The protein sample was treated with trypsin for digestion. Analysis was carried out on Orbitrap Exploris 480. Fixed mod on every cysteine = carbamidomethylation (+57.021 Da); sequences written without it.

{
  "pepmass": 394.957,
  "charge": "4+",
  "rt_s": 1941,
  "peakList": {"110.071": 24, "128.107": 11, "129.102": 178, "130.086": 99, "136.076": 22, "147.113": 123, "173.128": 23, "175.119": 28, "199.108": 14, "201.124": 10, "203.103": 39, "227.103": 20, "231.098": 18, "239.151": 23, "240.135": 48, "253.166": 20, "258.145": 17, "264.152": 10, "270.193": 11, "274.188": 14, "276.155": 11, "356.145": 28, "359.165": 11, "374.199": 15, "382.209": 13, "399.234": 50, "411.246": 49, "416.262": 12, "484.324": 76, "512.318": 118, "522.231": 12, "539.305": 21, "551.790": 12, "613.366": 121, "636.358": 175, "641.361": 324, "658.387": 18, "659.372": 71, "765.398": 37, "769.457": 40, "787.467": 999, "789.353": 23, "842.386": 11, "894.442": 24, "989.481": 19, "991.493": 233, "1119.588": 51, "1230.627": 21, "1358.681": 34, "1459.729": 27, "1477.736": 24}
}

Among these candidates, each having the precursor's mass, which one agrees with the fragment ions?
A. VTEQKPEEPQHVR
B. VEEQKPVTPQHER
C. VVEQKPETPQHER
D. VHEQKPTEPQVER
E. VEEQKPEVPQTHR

Option: A; peptide: VTEQKPEEPQHVR. Per candidate, the matched b and y ions number 11 for A, 2 for B, 2 for C, 2 for D and 2 for E.

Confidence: 0.99
Peak identities:
| m/z | ion |
|---|---|
| 110.07 | imm(H) |
| 173.13 | a2+ |
| 175.12 | y1+ |
| 201.12 | b2+ |
| 274.19 | y2+ |
| 356.15 | int PEE |
| 374.20 | y6-H2O++ |
| 411.25 | y3+ |
| 539.31 | y4+ |
| 551.79 | y9-NH3++ |
| 636.36 | y5+ |
| 765.40 | y6+ |
| 894.44 | y7+ |
| 991.49 | y8+ |
| 1119.59 | y9+ |
| 1230.63 | y10-NH3+ |
| 1358.68 | y11-H2O+ |
| 1459.73 | y12-H2O+ |
| 1477.74 | y12+ |